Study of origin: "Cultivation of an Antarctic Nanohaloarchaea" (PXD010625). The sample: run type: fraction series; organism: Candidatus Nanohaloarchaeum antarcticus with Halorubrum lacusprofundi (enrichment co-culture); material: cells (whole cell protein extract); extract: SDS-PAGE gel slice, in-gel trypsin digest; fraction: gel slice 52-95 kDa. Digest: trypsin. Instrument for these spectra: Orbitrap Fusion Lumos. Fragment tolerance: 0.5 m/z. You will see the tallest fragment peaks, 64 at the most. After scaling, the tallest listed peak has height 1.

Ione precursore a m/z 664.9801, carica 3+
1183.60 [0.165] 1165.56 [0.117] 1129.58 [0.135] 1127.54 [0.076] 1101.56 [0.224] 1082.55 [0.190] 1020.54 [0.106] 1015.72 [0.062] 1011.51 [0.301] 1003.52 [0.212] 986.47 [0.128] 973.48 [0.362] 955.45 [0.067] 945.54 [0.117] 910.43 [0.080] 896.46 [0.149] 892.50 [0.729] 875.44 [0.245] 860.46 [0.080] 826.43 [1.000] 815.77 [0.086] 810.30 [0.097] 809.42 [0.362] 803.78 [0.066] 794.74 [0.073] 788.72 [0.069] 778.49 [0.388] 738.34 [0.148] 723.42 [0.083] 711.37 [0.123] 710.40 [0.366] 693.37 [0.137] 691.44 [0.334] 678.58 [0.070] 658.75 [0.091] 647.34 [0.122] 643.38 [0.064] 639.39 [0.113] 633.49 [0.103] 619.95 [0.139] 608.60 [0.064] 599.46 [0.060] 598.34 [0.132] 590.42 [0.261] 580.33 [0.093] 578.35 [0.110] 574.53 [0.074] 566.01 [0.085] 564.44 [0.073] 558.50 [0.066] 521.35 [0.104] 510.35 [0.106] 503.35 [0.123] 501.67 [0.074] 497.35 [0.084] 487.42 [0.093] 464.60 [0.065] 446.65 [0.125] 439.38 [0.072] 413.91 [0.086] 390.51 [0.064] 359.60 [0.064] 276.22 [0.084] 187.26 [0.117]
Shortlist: {"[+57.0215]-GSHSATLDFQNSTSGEVAK": "tentative, 55%", "GSH[+57.0215]SATLDFQNSTSGEVAK": "speculative, 15%", "none of these": "speculative, 30%"}
Observed mass: 1991.918 Da
Annotation for the leading candidate: b8^2 = 413.91, y9^2 = 446.65, b9^2 = 487.42, b5 = 497.35, y5 = 503.35, b6-H2O = 580.33, y6 = 590.42, b6 = 598.34, b11^2 = 608.60, y7 = 691.44, b7-H2O or b13-H2O^2 = 693.37, y8 = 778.49, b8 = 826.43, y9-NH3 = 875.44, y9 = 892.50, y17^2 = 896.46, b9-H2O = 955.45, b9 = 973.48, y10-NH3 = 1003.52, y10 = 1020.54, b10 = 1101.56